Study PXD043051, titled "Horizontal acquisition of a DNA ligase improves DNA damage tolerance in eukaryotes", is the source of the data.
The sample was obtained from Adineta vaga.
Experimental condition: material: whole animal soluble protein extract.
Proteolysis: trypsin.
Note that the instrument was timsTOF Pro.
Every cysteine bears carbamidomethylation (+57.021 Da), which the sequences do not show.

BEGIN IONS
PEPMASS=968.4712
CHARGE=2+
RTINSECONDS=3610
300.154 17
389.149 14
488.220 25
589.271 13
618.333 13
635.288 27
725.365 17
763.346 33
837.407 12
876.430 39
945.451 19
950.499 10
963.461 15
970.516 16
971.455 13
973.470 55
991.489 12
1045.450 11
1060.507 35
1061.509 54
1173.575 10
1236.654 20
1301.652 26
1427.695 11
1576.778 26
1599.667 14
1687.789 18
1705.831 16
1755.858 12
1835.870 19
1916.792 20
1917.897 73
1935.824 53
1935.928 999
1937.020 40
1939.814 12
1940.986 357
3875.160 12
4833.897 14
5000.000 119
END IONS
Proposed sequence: VMEQFQLSPEEWEKR - 99%
PTMs: none | Chemical formula: C86H130N22O27S | Precursor mass error: +4.2 ppm | Bonds covered: 9 of 14 | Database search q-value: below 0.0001 | Precursor neutral mass: 1934.928 Da
Fragment assignments:
* 488.220 = b4
* 618.333 = y4
* 635.288 = b5
* 763.346 = b6
* 876.430 = b7
* 945.451 = b8-H2O
* 963.461 = b8
* 973.470 = y7
* 1060.507 = b9
* 1173.575 = y9
* 1301.652 = y10
* 1576.778 = y12
* 1687.789 = y13-H2O
* 1705.831 = y13
* 1935.928 = prec